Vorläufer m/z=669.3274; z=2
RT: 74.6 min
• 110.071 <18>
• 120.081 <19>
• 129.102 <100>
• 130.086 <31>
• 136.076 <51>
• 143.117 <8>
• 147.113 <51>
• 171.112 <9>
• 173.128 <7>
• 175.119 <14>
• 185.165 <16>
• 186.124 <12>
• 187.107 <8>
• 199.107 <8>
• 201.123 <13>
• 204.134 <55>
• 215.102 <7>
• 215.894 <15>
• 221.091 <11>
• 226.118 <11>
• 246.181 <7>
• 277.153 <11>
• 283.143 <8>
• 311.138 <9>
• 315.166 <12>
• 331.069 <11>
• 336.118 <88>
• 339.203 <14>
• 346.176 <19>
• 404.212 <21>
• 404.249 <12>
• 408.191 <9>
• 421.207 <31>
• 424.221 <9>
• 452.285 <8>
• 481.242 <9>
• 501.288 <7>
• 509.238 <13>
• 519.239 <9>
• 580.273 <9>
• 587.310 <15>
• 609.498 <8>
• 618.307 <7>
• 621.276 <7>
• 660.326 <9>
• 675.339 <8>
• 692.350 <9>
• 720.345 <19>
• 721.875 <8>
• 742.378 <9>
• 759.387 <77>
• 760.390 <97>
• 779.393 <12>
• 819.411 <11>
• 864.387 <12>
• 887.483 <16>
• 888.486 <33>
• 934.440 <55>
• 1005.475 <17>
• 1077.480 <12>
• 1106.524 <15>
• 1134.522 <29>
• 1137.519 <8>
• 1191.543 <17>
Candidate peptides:
1. RDWYVVDAEGK - 99%
Modifications: none | Calculated mass: 1336.6412 Da | Precursor mass error: -0.7 ppm | Observed mass: 1336.640 Da | Residues whose order the peaks leave open: R1-Y4
Ions assigned: 129.102 is y1-H2O, 130.086 is y1-NH3, 136.076 is Imm-Y, 147.113 is y1, 186.124 is y2-H2O, 187.107 is y2-NH3, 204.134 is y2, 315.166 is y3-H2O, 404.212 is y4, 519.239 is y5, 618.307 is y6, 621.276 is b4, 660.326 is precursor-H2O++, 692.350 is a5, 720.345 is b5, 819.411 is b6, 934.440 is b7, 1005.475 is b8, 1106.524 is a9, 1134.522 is b9, 1191.543 is b10

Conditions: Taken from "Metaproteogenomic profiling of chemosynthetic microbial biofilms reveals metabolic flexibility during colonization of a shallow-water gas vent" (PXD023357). Proteins were digested with trypsin.